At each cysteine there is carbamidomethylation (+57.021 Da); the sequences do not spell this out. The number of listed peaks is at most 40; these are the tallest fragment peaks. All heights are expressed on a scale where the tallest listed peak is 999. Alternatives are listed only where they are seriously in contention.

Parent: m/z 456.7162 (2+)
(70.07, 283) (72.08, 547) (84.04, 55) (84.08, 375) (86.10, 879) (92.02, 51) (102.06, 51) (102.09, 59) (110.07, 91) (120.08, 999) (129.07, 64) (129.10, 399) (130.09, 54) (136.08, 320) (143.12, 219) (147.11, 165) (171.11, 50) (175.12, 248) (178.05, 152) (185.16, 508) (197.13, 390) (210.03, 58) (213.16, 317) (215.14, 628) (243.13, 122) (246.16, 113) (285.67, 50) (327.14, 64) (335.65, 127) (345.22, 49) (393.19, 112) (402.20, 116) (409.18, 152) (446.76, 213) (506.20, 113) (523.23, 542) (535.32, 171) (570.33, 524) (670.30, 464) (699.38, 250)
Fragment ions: 84.04: imm. E-18, 86.10: imm. L/I, 102.06: a1, 120.08: imm. F, 175.12: y1, 215.14: a2, 243.13: b2, 246.16: y2, 327.14: y5-17^2, 335.65: y5^2, 409.18: y3, 506.20: y4-17, 523.23: y4, 670.30: y5
First choice: EIFNM(+31.99)AR
Match probability: 90%
Modifications: dioxidation on M5; Formula: C38H61N11O13S; Precursor mass error: +0.8 ppm; Bonds covered: 5 of 6; Taxon: Homo sapiens; Measured neutral mass: 911.418 Da; Residues whose order the peaks leave open: E1-I2

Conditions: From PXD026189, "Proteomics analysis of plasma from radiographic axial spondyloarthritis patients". Material from Homo sapiens was analysed. Plasma proteomics of biologic-naive axial spondyloarthritis patients before and during treatment with the TNF inhibitor adalimumab, sampled at baseline, day 3-5, week 2 and week 14. Patients were classified as responders or non-responders by ASAS20 at week 14 to find markers of treatment effect and response. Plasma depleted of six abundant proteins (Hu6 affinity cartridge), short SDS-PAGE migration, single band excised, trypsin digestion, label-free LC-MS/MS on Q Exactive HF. Sample conditions: material: depleted plasma; time: baseline; treatment: none (pre-treatment); clinical group: axial spondyloarthritis, responder. Cleaved with trypsin. The mass spectrometer was Q Exactive HF.